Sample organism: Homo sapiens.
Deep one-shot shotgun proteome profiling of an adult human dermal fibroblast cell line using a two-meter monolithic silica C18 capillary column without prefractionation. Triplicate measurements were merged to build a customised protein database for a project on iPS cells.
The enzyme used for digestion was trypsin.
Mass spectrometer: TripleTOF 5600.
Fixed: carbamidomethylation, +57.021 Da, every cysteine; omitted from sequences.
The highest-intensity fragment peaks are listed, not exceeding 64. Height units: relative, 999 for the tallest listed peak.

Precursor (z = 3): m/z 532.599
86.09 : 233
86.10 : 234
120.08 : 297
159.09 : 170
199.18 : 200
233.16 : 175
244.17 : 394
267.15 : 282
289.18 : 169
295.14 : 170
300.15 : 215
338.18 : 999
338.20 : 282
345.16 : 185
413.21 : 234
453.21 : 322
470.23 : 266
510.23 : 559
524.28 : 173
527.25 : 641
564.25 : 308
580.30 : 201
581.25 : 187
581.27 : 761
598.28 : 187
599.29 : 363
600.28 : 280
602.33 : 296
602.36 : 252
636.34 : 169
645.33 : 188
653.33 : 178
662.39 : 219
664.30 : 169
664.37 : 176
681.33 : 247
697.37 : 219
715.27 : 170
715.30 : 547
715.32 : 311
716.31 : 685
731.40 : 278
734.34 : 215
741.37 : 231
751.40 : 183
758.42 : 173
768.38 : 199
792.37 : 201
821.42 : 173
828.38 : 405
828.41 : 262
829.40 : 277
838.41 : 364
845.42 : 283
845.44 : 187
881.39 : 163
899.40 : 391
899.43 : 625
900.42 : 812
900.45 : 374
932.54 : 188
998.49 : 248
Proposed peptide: QGLNNAVALDFDYR, probability 99%
Explained intensity: 34%
Cleavages seen: 9 of 13
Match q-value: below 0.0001
Protein: Prolow-density lipoprotein receptor-related protein 1 (LRP1, Q07954)
Position in protein: 3054-3067
Protein's organism: Homo sapiens
Measured neutral mass: 1594.775 Da
Order not fixed by the main ion series: Q1-N4, Y13-R14
Ions assigned: 86.09 Imm-L/I, 120.08 Imm-F, 338.18 y2, 413.21 b4, 453.21 y3, 510.23 b5-NH3, 527.25 b5, 581.27 b6-NH3, 600.28 y4, 697.37 b7, 715.30 y5, 828.38 y6, 899.43 y7, 998.49 y8